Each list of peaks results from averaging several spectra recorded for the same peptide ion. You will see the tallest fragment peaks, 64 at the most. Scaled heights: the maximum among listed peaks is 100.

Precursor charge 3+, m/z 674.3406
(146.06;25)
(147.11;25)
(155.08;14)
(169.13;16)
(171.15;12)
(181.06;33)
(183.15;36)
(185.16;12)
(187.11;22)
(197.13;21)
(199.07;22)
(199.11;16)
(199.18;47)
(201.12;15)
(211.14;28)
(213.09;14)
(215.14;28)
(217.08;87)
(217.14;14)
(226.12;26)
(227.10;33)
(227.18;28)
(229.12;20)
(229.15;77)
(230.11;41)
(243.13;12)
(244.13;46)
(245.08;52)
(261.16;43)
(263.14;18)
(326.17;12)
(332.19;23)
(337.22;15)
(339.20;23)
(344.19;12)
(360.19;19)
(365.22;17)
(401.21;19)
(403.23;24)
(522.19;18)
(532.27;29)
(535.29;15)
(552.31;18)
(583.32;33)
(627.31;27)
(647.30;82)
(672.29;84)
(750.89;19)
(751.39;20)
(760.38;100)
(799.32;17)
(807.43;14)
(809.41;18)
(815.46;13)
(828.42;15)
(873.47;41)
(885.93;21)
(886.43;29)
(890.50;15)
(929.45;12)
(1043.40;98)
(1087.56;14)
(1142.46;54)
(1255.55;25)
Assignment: DEEGKYLVDVILDEAANK 0.99
Modifications: none; Elemental formula: C88H141N21O33; Calculated mass: 2020.0001 Da; Explained intensity: 32%; Backbone bonds with an ion: 10 of 17; Order not fixed by the main ion series: D1-E2, E3-V8, D9-V10
Fragment assignments:
y7	760.38
a2	217.08
y6	647.30
b2	245.08
y2-NH3	244.13
y2	261.16
y8	873.47
y5	532.27
y1	147.11
y4	403.23
y3	332.19
y10-H2O++	535.29
y10	1087.56
b17-NH3++	929.45

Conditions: The analysed material came from Escherichia coli. Fragmentation method: HCD.